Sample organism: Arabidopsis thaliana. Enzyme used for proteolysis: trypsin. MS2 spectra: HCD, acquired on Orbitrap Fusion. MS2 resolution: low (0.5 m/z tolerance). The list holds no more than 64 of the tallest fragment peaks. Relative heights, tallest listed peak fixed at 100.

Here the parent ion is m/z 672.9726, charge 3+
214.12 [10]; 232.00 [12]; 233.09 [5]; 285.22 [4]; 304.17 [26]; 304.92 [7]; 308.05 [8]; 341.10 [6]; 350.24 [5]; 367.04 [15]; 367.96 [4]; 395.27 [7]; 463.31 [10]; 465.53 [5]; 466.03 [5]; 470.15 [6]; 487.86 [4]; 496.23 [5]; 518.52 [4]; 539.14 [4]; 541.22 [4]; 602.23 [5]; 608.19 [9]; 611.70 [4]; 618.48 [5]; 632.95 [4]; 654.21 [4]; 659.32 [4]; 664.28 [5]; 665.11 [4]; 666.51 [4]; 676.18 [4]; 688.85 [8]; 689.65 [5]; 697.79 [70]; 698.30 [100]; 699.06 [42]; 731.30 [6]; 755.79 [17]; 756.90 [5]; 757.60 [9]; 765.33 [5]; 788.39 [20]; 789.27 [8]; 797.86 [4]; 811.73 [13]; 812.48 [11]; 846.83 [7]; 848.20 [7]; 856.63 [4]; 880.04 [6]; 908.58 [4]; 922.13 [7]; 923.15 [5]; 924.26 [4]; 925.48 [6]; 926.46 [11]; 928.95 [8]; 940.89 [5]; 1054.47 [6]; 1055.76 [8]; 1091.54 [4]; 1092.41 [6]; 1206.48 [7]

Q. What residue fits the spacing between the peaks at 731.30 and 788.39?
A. Taking the difference yields 57.09, in agreement with glycine (G), residue mass 57.02.

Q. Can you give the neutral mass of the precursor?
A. Taking the proton mass 1.00728 off the m/z and then multiplying by 3 gives 2015.896 Da.

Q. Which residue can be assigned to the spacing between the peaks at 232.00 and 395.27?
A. The gap is 163.27, which matches tyrosine (Y), residue mass 163.06.

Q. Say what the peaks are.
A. y2+ +ER 304.17, y5+ +AQD 618.48, y6+ +I 731.30, y7+ +G 788.39, y8+ +H 925.48, y8++ 463.31, y9+ +E 1054.47, y12++ +PGW 698.30, y13++ +D 755.79, y14++ +I 811.73, b3+ +SSG 232.00, b4+ +Y 395.27, b10+ 1092.41, b3-H2O+ 214.12, a4+ 367.04, y7+ isotope 789.27

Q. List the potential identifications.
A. SSGYIDPGWEHGIAQDER [0.99]

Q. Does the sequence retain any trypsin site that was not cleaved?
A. No site was missed.

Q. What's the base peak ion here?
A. Peak m/z 698.30 -> y12++: the last 12 residues (PGWEHGIAQDER), charge 2+.

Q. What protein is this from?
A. BED-type domain-containing protein (Q9LRP0), residues 128 to 145 (shared; other genes: 3).

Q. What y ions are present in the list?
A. y2, y5, y6, y7, y8, y9, y12, y13 and y14.